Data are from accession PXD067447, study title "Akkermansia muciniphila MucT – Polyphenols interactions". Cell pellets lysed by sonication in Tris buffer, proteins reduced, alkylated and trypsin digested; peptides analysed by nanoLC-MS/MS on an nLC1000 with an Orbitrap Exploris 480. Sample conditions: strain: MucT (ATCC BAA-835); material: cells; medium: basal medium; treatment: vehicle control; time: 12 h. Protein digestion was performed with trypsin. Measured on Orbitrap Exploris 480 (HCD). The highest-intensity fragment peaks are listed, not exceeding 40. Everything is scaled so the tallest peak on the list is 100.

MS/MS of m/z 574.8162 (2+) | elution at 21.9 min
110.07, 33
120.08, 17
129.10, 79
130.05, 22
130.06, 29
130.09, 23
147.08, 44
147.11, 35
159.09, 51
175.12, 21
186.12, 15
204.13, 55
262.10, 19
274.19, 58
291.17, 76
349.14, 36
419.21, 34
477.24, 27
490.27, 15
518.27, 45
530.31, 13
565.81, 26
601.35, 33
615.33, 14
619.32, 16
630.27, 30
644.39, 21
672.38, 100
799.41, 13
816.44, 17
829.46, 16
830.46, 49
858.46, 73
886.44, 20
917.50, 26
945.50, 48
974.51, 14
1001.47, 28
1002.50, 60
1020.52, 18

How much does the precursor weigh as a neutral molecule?
1147.618 Da, calculated as (m/z − 1.00728) × 2.

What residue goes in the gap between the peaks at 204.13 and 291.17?
Peak-to-peak difference 87.04; matches serine (S), residue mass 87.03.

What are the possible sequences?
RYPIAAWSGK
How sure: 0.99

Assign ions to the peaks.
129.10 -> y1-H2O, 130.09 -> y1-NH3, 147.11 -> y1, 159.09 -> immonium W, 186.12 -> y2-H2O, 204.13 -> y2, 291.17 -> y3, 477.24 -> y4, 530.31 -> b4, 565.81 -> prec-H2O++, 601.35 -> b5, 619.32 -> y6, 644.39 -> a6, 672.38 -> b6, 829.46 -> y8, 830.46 -> a7, 858.46 -> b7, 917.50 -> a8, 945.50 -> b8, 974.51 -> y9-H2O

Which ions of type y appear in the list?
y1, y2, y3, y4, y6 and y8.

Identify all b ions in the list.
b4, b5, b6, b7 and b8.

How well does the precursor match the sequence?
With a calculated m/z of 574.8142, the error comes to +3.5 ppm.